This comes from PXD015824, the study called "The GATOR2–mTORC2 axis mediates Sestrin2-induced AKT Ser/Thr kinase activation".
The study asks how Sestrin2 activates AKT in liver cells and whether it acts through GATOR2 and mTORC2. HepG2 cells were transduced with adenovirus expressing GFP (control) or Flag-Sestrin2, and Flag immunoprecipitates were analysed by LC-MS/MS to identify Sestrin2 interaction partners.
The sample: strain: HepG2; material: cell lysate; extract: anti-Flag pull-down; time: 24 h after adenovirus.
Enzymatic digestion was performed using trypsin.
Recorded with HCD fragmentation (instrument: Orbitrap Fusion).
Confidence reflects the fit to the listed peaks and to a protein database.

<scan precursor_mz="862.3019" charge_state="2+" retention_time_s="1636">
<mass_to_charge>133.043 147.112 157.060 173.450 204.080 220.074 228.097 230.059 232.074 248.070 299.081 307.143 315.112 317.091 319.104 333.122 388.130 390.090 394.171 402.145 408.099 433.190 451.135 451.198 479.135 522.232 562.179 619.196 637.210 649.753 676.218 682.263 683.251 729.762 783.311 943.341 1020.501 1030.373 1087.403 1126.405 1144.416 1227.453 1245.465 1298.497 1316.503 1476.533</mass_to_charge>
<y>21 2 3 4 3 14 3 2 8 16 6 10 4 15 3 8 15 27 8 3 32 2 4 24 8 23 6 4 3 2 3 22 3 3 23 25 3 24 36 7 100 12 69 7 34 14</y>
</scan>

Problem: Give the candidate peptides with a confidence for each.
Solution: {"C(cam)SC(cam)ATGGSC(cam)TC(cam)AGSC(cam)K": 0.99}

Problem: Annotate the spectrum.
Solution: {"133.04": "a1", "147.11": "y1", "204.08": "internal C(cam)A-CO", "220.07": "a2", "230.06": "b2-H2O", "232.07": "internal C(cam)A", "248.07": "b2", "307.14": "y2", "315.11": "internal C(cam)AT-H2O", "319.10": "internal SC(cam)A", "333.12": "internal C(cam)AT", "390.09": "b3-H2O", "394.17": "y3", "408.10": "b3", "433.19": "y4-H2O", "451.20": "y4", "479.14": "b4", "522.23": "y5", "562.18": "b5-H2O", "619.20": "b6-H2O", "637.21": "b6", "649.75": "y13-H2O^2", "676.22": "b7-H2O", "682.26": "y6", "729.76": "y14-H2O^2", "783.31": "y7", "943.34": "y8", "1030.37": "y9", "1087.40": "y10", "1126.41": "y11-H2O", "1144.42": "y11", "1227.45": "y12-H2O", "1245.47": "y12", "1298.50": "y13-H2O", "1316.50": "y13", "1476.53": "y14"}

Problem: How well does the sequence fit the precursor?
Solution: The error is +0.2 ppm relative to the theoretical m/z of 862.3017.

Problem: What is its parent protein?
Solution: Metallothionein-1E (MT1E, P04732), residues 5 to 20.

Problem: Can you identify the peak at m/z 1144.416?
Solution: At m/z 1144.416: y11, corresponding to the last 11 residues (GGSCTCAGSCK), charge 1+.